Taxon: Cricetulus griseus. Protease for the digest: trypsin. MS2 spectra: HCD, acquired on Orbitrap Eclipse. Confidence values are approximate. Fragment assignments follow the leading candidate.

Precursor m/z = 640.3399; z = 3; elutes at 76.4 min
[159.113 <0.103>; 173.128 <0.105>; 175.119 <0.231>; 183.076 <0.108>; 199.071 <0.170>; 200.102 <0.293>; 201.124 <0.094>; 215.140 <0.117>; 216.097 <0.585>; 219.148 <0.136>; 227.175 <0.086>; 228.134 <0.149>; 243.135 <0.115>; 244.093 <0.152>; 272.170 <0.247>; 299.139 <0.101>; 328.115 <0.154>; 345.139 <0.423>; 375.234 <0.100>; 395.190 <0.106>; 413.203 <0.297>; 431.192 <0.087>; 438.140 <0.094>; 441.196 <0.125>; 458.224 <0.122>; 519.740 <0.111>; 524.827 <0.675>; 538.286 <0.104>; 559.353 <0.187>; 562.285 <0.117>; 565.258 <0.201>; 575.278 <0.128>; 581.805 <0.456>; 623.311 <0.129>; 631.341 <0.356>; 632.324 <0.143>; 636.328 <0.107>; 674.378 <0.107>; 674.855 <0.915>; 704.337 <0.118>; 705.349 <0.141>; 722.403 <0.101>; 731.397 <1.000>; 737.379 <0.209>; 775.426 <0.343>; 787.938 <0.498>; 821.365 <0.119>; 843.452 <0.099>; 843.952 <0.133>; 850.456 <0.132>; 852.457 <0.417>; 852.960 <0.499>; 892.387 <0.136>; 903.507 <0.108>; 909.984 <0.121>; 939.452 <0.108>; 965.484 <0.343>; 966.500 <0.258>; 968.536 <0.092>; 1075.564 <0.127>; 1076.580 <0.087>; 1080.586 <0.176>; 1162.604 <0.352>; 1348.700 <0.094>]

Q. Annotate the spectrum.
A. 175.119 y1+ +R, 375.234 y3+ +LS, 559.353 y5+ +AI, 674.378 y6+ +D, 775.426 y7+ +T, 1075.564 y10+ +GDK, 538.286 y10++, 1162.604 y11+ +S, 581.805 y11++, 631.341 y12++ +V, 1348.700 y13+ +S, 674.855 y13++, 731.397 y14++ +L, 787.938 y15++ +L, 852.457 y16++ +E, 216.097 b2+ +TN, 345.139 b3+ +E, 458.224 b4+ +L, 623.311 b12++, 843.452 y16-H2O++, 843.952 y16-NH3++, 199.071 b2-NH3+, 328.115 b3-NH3+, 441.196 b4-NH3+, 173.128 int LS-CO, 201.124 int LS, 215.140 int EL-CO, 227.175 int LL, 243.135 int EL, 244.093 int NE, 852.960 y16++ 13C

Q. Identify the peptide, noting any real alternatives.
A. TNELLSVSGDKTDAILSR
Confidence: 99%

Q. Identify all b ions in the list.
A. b2, b3, b4 and b12.

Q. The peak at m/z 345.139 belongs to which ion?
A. The peak at m/z 345.139 is assigned to b3+, which represents the first 3 residues (TNE), charge 1+.

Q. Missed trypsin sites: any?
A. 1, C-terminal to K11.

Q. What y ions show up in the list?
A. y1, y3, y5, y6, y7, y10, y11, y12, y13, y14, y15 and y16.